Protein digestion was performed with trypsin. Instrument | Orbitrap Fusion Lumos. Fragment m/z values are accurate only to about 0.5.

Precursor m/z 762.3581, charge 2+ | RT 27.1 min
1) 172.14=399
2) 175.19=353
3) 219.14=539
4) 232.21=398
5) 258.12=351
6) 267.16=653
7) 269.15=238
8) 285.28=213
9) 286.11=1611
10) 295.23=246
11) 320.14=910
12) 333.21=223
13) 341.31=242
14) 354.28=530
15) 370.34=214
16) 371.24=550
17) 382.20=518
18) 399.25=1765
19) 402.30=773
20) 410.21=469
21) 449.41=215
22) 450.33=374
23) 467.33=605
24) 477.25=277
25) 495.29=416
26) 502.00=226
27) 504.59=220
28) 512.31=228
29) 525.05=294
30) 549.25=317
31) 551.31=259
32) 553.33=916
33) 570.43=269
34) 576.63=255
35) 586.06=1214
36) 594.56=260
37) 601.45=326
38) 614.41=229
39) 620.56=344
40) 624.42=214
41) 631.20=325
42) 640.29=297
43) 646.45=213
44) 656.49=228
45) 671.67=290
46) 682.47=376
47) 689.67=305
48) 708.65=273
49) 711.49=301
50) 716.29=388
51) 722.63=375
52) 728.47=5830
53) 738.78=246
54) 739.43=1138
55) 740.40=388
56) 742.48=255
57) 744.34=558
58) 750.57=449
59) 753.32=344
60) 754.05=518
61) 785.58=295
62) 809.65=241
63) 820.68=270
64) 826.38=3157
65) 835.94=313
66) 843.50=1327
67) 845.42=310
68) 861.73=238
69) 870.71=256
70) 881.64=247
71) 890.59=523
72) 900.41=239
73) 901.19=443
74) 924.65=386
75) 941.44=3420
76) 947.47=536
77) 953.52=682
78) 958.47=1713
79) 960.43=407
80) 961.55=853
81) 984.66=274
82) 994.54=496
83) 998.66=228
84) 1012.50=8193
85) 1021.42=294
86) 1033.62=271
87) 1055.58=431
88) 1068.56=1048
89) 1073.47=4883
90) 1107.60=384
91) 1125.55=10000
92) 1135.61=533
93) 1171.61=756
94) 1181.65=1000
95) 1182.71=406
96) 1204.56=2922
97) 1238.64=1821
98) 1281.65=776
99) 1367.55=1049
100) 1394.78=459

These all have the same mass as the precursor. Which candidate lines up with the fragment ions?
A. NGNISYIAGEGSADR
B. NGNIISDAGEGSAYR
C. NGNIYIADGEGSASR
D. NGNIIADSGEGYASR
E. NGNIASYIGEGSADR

Option: D; peptide: NGNIIADSGEGYASR.

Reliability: high
Peak identities: [(172.14, "b(2)"), (175.19, "y(1)"), (258.12, "a(3)"), (269.15, "b(3)-NH3"), (286.11, "b(3)"), (333.21, "y(3)"), (371.24, "a(4)"), (382.20, "b(4)-NH3"), (399.25, "b(4)"), (495.29, "b(5)-NH3"), (512.31, "b(5)"), (553.33, "y(5)"), (682.47, "y(6)"), (739.43, "y(7)"), (740.40, "y(7) 13C"), (826.38, "y(8)"), (941.44, "y(9)"), (953.52, "b(10)-H2O"), (994.54, "y(10)-H2O"), (1012.50, "y(10)"), (1107.60, "y(11)-H2O"), (1125.55, "y(11)"), (1238.64, "y(12)")]